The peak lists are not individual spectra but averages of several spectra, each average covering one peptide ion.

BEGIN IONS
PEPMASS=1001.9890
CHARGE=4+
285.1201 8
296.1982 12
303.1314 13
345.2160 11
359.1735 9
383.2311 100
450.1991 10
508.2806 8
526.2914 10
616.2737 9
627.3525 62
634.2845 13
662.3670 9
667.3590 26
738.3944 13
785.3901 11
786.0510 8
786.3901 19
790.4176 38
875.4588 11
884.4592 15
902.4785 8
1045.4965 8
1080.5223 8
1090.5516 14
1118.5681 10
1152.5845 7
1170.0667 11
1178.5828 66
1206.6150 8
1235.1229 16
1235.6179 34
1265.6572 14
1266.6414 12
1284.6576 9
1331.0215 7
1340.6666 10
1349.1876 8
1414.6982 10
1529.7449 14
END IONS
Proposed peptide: SSQFTTPVVTEMQ(deam)VIPVAGHDSMLMNLSGAHAPFFTR (tentative); alternatively SSQFTTPVVTEMQVIPVAGHDSMLMN(deam)LSGAHAPFFTR (speculative)
Fragment ions (best match): 1178.5828 is y22^2; 1235.6179 is y23^2+i; 667.3590 is y5; 786.3901 is y22^3+i; 1235.1229 is y23^2; 1090.5516 is y10; 1529.7449 is y28^2; 738.3944 is y6; 634.2845 is b6-H2O; 303.1314 is b3; 296.1982 is internal PVV; 875.4588 is y7; 1170.0667 is y22-NH3^2; 450.1991 is b4; 526.2914 is internal PVVTE; 1118.5681 is y31^3; 1414.6982 is y26^2; 1340.6666 is y25-NH3^2; 359.1735 is internal LMN; 1284.6576 is y24^2; 1349.1876 is y25^2; 786.0510 is y22^3; 1080.5223 is y20^2; 285.1201 is b3-H2O

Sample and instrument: Biological source: Escherichia coli. Peptides were fragmented with HCD.